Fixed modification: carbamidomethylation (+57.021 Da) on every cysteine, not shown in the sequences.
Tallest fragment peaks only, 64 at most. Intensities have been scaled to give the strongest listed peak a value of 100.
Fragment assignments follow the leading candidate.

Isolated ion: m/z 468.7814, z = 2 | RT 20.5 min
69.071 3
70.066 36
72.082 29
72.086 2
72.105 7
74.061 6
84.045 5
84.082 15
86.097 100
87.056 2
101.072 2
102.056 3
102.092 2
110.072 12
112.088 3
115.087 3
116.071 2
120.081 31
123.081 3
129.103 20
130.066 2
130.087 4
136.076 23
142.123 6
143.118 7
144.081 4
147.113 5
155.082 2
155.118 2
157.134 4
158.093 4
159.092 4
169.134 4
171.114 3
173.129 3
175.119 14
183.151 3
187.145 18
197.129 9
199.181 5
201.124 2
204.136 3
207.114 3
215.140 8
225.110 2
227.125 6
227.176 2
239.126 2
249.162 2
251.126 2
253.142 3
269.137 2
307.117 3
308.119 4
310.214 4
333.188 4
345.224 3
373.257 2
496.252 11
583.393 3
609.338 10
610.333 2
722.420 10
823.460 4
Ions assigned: 175.119 = y1, 333.188 = y3, 496.252 = y4, 609.338 = y5, 722.420 = y6, 823.460 = y7, 215.140 = b2, 158.093 = y1-17, 197.129 = b2-18, 310.214 = b3-18, 187.145 = a2, 199.181 = int(LL-28), 227.176 = int(LL), 74.061 = imm T, 86.097 = imm L/I, 112.088 = imm R-17, 136.076 = imm Y
Likeliest peptide: ITLLYSAR 99%
Mods: none; Calculated mass: 935.5440 Da; Bonds covered: 6 of 7; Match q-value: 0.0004; Source protein: Uroporphyrin-III C-methyltransferase (NITMOv2_2023, A0A0K2GBW9); Residues: 91-98; Observed mass: 935.548 Da

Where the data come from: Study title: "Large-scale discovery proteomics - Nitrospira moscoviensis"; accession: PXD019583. The sample analysed here came from Nitrospira moscoviensis. Sample conditions: strain: M-1; genome: NZ_CP011801.1; material: cells; medium: NOB mineral salts medium with nitrite; setting: membrane bioreactor, steady state; extract: membrane protein fraction (DDM solubilised). Cleaved with trypsin. Acquisition was done on Q Exactive.